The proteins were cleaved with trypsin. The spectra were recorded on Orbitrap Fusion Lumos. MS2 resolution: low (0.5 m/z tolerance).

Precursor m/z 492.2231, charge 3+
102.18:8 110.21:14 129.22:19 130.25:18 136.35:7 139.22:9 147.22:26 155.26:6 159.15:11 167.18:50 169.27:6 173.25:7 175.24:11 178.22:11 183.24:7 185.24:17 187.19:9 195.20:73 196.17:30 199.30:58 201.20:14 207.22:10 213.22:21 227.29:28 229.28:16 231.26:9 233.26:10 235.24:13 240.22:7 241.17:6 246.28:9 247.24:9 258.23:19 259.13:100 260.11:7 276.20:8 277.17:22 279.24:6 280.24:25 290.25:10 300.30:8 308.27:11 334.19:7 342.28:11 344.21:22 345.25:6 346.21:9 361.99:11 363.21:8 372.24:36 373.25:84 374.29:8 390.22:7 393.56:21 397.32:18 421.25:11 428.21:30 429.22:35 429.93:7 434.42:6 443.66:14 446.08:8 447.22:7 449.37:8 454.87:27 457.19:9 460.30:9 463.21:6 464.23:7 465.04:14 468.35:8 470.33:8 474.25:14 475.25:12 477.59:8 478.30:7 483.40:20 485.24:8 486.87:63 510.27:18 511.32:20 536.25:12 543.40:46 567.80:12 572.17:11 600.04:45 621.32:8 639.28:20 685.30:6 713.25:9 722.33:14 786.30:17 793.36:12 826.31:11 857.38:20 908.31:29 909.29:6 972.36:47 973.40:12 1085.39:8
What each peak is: 147.22: y1 | 276.20: y2 | 373.25: y3 | 510.27: y4 | 639.28: y5 | 786.30: y6 | 393.56: y6(2+) | 857.38: y7 | 429.22: y7(2+) | 972.36: y8 | 486.87: y8(2+) | 1085.39: y9 | 543.40: y9(2+) | 600.04: y10(2+) | 449.37: y11(3+) | 277.17: b2 | 390.22: b3 | 483.40: b8(2+) | 129.22: y1-H2O | 258.23: y2-H2O | 621.32: y5-H2O | 372.24: b3-H2O | 485.24: b4-H2O | 102.18: a1 | 259.13: b2-H2O or y2-NH3 | 110.21: immonium H | 374.29: y3+i | 973.40: y8+i
Peptide: EM(+15.99)LLDAM(+15.99)EHPEK, probability 99%
Formula: C61H99N15O23S2
Calculated monoisotopic mass: 1473.6480 Da
Error: -0.3 ppm
Intensity explained: 43%
Neutral mass: 1473.647 Da
Order taken from the database: none